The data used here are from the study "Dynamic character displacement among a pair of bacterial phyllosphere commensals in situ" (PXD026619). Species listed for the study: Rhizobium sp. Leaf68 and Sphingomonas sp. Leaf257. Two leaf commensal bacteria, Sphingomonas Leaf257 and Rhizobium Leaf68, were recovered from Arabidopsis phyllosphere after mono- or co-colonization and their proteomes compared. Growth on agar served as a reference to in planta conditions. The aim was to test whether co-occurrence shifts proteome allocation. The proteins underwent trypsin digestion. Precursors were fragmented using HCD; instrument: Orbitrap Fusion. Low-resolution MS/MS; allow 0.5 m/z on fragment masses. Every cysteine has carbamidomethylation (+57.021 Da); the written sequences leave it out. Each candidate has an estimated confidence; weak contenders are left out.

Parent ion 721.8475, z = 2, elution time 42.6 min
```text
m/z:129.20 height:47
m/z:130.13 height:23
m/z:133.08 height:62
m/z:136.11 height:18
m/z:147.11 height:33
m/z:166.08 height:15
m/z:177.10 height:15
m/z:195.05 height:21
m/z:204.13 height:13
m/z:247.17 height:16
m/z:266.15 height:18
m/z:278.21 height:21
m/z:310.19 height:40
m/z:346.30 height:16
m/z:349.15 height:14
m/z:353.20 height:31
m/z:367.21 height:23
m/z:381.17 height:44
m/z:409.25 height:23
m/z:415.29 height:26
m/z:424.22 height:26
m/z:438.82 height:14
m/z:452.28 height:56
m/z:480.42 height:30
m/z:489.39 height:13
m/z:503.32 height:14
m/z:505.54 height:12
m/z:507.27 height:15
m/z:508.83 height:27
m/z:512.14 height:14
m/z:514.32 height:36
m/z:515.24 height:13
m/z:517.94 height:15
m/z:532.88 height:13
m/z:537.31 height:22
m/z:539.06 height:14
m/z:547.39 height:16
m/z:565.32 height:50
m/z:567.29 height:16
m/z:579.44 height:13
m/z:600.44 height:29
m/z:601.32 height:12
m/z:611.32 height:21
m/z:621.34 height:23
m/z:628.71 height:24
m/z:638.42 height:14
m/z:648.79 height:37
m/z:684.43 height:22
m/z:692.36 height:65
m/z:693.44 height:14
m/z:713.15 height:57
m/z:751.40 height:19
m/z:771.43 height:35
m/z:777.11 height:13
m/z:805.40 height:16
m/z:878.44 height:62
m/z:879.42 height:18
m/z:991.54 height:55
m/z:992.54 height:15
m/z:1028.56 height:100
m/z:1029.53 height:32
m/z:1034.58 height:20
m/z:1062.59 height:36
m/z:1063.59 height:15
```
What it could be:
* ADGHAIWANSAAMK [50%]
* ADGHALWANSAAMK [50%]
These differ only by I and L, which have the same mass.
Precursor neutral mass: 1441.680 Da
Peak labels (best match): [(147.11, "y1"), (278.21, "y2"), (349.15, "y3"), (507.27, "y5"), (621.34, "y6"), (692.36, "y7"), (878.44, "y8"), (991.54, "y9"), (1062.59, "y10"), (600.44, "y11^2+"), (381.17, "b4"), (452.28, "b5"), (565.32, "b6"), (751.40, "b7"), (648.79, "b13^2+"), (129.20, "y1-18"), (353.20, "a4"), (424.22, "a5"), (537.31, "a6"), (713.15, "p-18^2+"), (693.44, "y7 13C"), (879.42, "y8 13C"), (992.54, "y9 13C"), (1063.59, "y10 13C")]